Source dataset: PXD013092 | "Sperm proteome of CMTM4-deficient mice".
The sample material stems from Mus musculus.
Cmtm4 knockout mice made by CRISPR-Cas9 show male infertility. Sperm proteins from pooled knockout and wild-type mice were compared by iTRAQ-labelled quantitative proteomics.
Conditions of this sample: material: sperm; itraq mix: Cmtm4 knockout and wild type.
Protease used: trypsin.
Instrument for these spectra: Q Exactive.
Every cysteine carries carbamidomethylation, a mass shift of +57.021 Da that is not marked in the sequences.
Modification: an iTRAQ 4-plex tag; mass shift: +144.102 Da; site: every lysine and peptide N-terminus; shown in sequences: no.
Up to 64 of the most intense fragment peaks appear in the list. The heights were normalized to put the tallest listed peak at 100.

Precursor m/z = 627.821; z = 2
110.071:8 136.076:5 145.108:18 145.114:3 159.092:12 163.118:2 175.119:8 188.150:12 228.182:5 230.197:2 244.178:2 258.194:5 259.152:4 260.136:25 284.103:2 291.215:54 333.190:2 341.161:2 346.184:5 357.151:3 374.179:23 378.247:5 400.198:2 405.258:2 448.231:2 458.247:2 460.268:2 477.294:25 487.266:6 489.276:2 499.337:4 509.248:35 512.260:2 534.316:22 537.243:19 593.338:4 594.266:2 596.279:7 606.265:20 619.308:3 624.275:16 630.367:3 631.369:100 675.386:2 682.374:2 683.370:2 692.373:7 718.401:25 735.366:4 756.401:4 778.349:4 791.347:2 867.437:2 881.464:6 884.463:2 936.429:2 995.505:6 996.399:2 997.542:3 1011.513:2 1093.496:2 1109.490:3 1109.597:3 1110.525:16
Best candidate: DNYSPGWK
Posterior probability: 99%
Modified residues: only the fixed ones; Molecular formula: C52[13C]6H83N13[15N]2O16; Explained intensity: 74%; From protein: Bifunctional glutamate/proline--tRNA ligase (Eprs1, Q8CGC7); Taxon: Mus musculus; Stretches of unproven order: none
Interpreted peaks:
y1: 291.215
y2: 477.294
y3: 534.316
y4: 631.369
y5: 718.401
y6: 881.464
y7: 995.505
b1: 260.136
b2: 374.179
b3: 537.243
b4: 624.275
b6: 778.349
y2-NH3: 460.268
b2-NH3: 357.151
b4-H2O: 606.265
a2: 346.184
a3: 509.248
a4: 596.279
prec-NH3++: 619.308
internal-PGW: 341.161
immonium Y: 136.076
immonium W: 159.092
whole tag: 145.108